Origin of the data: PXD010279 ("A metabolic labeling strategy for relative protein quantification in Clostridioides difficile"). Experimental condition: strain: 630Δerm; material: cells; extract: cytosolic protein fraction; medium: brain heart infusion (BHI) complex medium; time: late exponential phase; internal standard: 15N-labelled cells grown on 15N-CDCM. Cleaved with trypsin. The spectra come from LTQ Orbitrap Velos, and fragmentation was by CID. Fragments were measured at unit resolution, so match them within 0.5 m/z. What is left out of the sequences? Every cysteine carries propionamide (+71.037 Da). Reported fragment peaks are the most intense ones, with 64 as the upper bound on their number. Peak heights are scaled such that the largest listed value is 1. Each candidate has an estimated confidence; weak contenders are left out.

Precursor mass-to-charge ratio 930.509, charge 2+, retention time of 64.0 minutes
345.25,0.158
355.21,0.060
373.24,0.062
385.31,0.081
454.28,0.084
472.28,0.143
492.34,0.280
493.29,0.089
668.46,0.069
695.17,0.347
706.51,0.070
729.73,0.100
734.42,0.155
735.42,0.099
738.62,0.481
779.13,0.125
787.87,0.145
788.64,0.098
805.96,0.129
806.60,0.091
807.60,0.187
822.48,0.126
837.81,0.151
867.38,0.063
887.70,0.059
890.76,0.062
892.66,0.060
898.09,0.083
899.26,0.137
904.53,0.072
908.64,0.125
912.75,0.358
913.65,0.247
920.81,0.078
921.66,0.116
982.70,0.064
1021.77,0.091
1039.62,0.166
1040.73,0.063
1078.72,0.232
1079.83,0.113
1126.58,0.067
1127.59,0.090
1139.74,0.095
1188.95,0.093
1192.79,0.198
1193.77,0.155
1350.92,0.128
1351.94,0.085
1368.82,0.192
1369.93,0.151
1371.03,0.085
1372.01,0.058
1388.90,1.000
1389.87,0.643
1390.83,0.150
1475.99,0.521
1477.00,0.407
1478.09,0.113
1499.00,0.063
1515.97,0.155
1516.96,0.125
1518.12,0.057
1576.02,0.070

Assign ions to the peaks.
345.25 -> y3, 385.31 -> b4, 454.28 -> b5-H2O, 472.28 -> b5, 492.34 -> y4, 493.29 -> y4 M+1, 668.46 -> b7, 695.17 -> y13++, 706.51 -> y6, 738.62 -> y14++, 807.60 -> y7, 822.48 -> b9-NH3, 837.81 -> y16++, 920.81 -> y8, 921.66 -> precursor-H2O++, 1021.77 -> y9, 1078.72 -> y10, 1079.83 -> y10 M+1, 1192.79 -> y11, 1193.77 -> y11 M+1, 1350.92 -> b14-H2O, 1351.94 -> b14-H2O M+1, 1368.82 -> b14, 1369.93 -> b14 M+1, 1388.90 -> y13, 1389.87 -> y13 M+1, 1475.99 -> y14, 1477.00 -> y14 M+1, 1499.00 -> b15-NH3, 1515.97 -> b15, 1516.96 -> b15 M+1

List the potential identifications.
* GEVVSPVNGTITTIFPTK, confident

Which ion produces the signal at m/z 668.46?
m/z 668.46 = b7; the first 7 residues (GEVVSPV), charge 1+.

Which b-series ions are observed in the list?
b4, b5, b7, b14 and b15.